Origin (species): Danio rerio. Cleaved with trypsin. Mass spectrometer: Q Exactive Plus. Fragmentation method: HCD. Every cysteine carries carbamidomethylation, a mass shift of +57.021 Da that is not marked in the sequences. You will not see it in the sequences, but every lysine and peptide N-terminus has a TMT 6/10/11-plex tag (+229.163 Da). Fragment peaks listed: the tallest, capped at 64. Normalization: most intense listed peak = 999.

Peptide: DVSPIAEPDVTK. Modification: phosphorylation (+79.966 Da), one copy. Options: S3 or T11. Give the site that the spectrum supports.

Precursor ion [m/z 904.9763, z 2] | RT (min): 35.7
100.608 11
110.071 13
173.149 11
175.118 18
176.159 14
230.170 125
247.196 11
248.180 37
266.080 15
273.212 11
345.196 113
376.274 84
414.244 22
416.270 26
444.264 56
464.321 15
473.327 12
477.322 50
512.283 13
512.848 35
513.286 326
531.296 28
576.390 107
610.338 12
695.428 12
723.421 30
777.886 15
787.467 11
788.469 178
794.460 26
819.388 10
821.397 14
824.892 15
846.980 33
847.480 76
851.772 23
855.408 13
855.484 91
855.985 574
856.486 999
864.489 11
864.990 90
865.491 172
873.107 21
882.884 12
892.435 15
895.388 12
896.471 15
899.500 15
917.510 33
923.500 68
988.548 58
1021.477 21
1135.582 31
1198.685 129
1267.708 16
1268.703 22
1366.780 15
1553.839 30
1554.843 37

DVS[Phospho]PIAEPDVTK, with S3 as the site. Ion evidence (y3 at 576.390, y5 at 788.469 and y9 at 1198.685) fits S3, not T11.

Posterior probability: 0.99
Peak labels: y1 at 376.274, y2 at 477.322, y3 at 576.390, y5 at 788.469, y6 at 917.510, y7 at 988.548, y9 at 1198.685, b1 at 345.196, b2 at 444.264, b5 at 821.397, b6 at 892.435, b7 at 1021.477, y6-H2O at 899.500, y10-H3PO4 at 1267.708, y11-H3PO4 at 1366.780, b3-H3PO4 at 513.286, b4-H3PO4 at 610.338, b5-H3PO4 at 723.421, b6-H3PO4 at 794.460, b7-H3PO4 at 923.500, b9-H3PO4 at 1135.582, a2 at 416.270, precursor-H3PO4 2+ at 855.985, whole tag at 230.170, precursor-H3PO4 2+ M+1 at 856.486, y10-H3PO4 M+1 at 1268.703